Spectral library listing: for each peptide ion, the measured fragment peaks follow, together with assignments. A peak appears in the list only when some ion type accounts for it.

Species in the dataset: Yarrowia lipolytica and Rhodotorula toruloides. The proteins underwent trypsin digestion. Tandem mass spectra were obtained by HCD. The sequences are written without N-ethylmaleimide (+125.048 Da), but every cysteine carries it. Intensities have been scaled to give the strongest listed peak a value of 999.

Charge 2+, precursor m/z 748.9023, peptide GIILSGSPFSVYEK
> 136.075 18 = immonium Y
> 143.117 141 = a2
> 147.112 33 = y1
> 171.113 119 = b2
> 199.180 109 = int(II-CO)
> 201.124 27 = int(LS)
> 227.175 63 = int(II)
> 258.144 50 = y2-H2O
> 276.155 21 = y2
> 284.197 512 = b3
> 314.208 26 = int(ILS)
> 332.161 21 = int(SPF)
> 345.178 15 = int(LSGS)
> 369.285 30 = a4
> 371.229 83 = int(ILSG)
> 397.281 70 = b4
> 431.228 18 = int(PFSV)
> 435.223 19 = y7++
> 439.219 152 = y3
> 456.318 27 = a5
> 466.301 15 = b5-H2O
> 484.313 53 = b5
> 538.289 35 = y4
> 541.761 17 = y10-H2O++
> 598.304 29 = y11-H2O++
> 607.308 27 = y11++
> 610.357 24 = b7-H2O
> 625.320 61 = y5
> 628.369 20 = b7
> 654.844 43 = y12-H2O++
> 723.333 15 = int(PFSVYE)
> 739.895 21 = precursor-H2O++
> 772.384 17 = y6
> 869.440 364 = y7
> 956.474 116 = y8
> 995.485 25 = y9-H2O
> 1013.494 462 = y9
> 1082.515 71 = y10-H2O
> 1100.524 999 = y10
> 1195.602 57 = y11-H2O
> 1213.609 514 = y11
> 1326.689 58 = y12
Estimated confidence: confident

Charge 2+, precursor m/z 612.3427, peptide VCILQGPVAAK
> 129.101 51 = y1-H2O
> 130.086 48 = y1-NH3
> 147.112 77 = y1
> 186.087 62 = int(QG)
> 197.128 73 = int(PV)
> 218.149 57 = y2
> 289.187 92 = y3
> 299.170 53 = int(LQG)
> 300.137 461 = a2
> 328.132 999 = b2
> 441.217 358 = b3
> 485.309 92 = y5
> 542.329 637 = y6
> 554.300 71 = b4
> 562.813 73 = y10++
> 653.361 256 = y7-NH3
> 670.388 457 = y7
> 783.472 938 = y8
> 896.555 859 = y9
> 1124.615 192 = y10
Estimated confidence: confident

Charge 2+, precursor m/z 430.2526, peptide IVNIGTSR
> 175.118 46 = y1
> 185.164 469 = a2
> 200.138 72 = int(NI-CO)
> 213.159 180 = b2
> 214.117 31 = int(VN)
> 228.133 22 = int(NI)
> 245.124 10 = y2-NH3
> 262.149 12 = y2
> 315.167 18 = y6-H2O++
> 327.202 137 = b3
> 363.198 23 = y3
> 403.192 14 = y4-NH3
> 420.219 330 = y4
> 533.303 147 = y5
> 629.333 22 = y6-H2O
> 630.319 75 = y6-NH3
> 647.346 999 = y6
> 729.385 28 = y7-NH3
> 746.414 200 = y7
Estimated confidence: confident

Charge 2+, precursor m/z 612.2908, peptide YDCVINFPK
> 120.080 293 = immonium F
> 129.101 42 = y1-H2O
> 136.075 912 = immonium Y
> 147.112 116 = y1
> 226.154 35 = y2-H2O
> 228.133 74 = int(IN)
> 244.165 279 = y2
> 251.102 392 = a2
> 279.097 415 = b2
> 300.137 162 = int(CV-CO)
> 327.201 45 = int(VIN)
> 328.131 74 = int(CV)
> 391.234 140 = y3
> 473.249 147 = y7++
> 479.156 55 = a3
> 505.277 224 = y4
> 507.155 233 = b3
> 555.260 46 = int(CVIN)
> 618.361 659 = y5
> 717.429 408 = y6
> 945.486 999 = y7
> 1060.513 663 = y8
Estimated confidence: confident

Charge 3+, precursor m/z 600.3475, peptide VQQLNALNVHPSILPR
> 110.071 54 = immonium H
> 211.107 288 = b2-NH3
> 214.154 52 = int(QL-CO)
> 228.134 655 = b2
> 242.150 55 = int(QL)
> 272.171 122 = y2
> 299.172 119 = int(LNA)
> 339.166 143 = b3-NH3
> 341.715 70 = y6++
> 356.193 239 = b3
> 385.255 79 = y3
> 516.801 163 = y9++
> 567.326 56 = y15+++
> 573.344 320 = y10++
> 608.862 287 = y11++
> 657.370 90 = y12-NH3++
> 665.884 699 = y12++
> 682.424 999 = y6
> 713.911 75 = y13-NH3++
> 722.426 739 = y13++
> 777.451 265 = y14-H2O++
> 777.943 834 = y14-NH3++
> 786.454 995 = y14++
> 819.486 456 = y7
> 841.972 205 = y15-NH3++
> 918.553 166 = y8
> 1032.596 316 = y9
> 1145.689 124 = y10
> 1216.720 53 = y11
Estimated confidence: confident